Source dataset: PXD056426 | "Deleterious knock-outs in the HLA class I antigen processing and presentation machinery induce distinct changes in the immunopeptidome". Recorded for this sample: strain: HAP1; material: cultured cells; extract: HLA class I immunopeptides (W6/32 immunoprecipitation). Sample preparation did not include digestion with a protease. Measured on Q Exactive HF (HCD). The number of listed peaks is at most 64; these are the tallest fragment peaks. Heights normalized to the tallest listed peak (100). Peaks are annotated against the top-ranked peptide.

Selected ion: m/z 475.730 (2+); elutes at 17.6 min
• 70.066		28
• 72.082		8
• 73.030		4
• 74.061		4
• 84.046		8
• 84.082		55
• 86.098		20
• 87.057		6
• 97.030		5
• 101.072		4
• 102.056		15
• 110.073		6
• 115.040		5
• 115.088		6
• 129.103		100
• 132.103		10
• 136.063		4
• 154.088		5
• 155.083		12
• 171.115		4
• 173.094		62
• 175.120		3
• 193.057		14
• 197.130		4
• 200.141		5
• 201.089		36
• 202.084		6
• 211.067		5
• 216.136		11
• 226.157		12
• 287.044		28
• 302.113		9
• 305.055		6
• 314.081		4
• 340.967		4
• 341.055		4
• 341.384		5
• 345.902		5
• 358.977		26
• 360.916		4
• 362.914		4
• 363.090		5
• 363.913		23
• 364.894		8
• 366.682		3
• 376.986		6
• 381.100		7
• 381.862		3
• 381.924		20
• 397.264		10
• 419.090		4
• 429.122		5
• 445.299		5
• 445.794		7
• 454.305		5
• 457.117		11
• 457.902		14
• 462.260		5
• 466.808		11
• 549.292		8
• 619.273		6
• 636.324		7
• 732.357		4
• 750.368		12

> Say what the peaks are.
y1+ +L = 132.103, y4+ +KSD = 462.260, y5+ +S = 549.292, y6+ +S = 636.324, y7+ +N = 750.368, b2+ +AE = 201.089, y7-H2O+ = 732.357, y7-H2O++ = 366.682, a2+ = 173.094, imm E-H2O = 84.046, imm K-NH3 = 84.082, imm L/I = 86.098, imm N = 87.057, imm E = 102.056

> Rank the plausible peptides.
AENSSKSDL [99%]

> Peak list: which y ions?
y1, y4, y5, y6 and y7.

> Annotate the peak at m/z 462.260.
m/z 462.260 corresponds to y4+, i.e. the last 4 residues (KSDL), charge 1+.

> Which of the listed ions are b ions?
b2.

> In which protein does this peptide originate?
U3 small nucleolar ribonucleoprotein protein MPP10 (MPHOSPH10, O00566), residues 152 to 160.